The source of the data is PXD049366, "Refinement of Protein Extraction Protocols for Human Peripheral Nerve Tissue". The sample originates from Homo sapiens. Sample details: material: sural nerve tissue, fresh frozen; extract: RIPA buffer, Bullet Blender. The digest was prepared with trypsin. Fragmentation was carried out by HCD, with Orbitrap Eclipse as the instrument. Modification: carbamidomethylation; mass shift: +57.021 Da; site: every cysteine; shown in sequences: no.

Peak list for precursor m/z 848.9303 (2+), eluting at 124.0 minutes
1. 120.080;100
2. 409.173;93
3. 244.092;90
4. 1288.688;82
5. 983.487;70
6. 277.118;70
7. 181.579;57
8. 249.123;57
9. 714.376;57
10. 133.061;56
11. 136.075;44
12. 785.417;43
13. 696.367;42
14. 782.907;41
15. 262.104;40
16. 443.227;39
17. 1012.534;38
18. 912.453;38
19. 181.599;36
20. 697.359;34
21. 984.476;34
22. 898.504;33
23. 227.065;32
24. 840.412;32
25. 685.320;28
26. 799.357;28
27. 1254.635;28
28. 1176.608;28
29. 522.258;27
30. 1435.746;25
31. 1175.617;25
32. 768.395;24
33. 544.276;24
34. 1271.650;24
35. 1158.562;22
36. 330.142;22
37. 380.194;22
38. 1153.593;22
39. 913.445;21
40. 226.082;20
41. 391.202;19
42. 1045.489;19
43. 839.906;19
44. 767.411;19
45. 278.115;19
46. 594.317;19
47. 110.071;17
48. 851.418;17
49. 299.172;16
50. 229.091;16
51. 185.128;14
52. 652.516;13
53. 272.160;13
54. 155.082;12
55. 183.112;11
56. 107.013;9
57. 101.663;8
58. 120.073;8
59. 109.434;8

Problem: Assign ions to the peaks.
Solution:
120.080,imm(F)
409.173,y(3)
244.092,y(2)-H2O
1288.688,b(13)
983.487,y(8)
277.118,int FE
249.123,int FE-CO
714.376,b(8)
133.061,y(1)
136.075,imm(Y)
785.417,b(9)
696.367,b(8)-H2O
262.104,y(2)
443.227,b(5)
1012.534,b(11)
912.453,y(7)
697.359,b(8)-NH3
898.504,b(10)
840.412,prec-NH3^2
685.320,y(5)
799.357,y(6)
1254.635,y(11)
522.258,y(4)
1435.746,b(14)
1175.617,b(12)
768.395,b(9)-NH3
544.276,b(6)
1271.650,b(13)-NH3
1158.562,b(12)-NH3
330.142,b(4)
1153.593,y(10)
767.411,b(9)-H2O
278.115,int NY
299.172,int ALN
229.091,b(3)
185.128,int LA
272.160,int LTG

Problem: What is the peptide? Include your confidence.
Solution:
1. GGNTLTGLALNYIFEN (0.99)

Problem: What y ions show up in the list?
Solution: y1, y2, y3, y4, y5, y6, y7, y8, y10 and y11.

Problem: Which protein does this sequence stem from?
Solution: Collagen alpha-1(XIV) chain (COL14A1, Q05707), residues 232 to 247.

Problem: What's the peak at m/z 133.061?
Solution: That peak, m/z 133.061, is y(1): the last residue (N), charge 1+.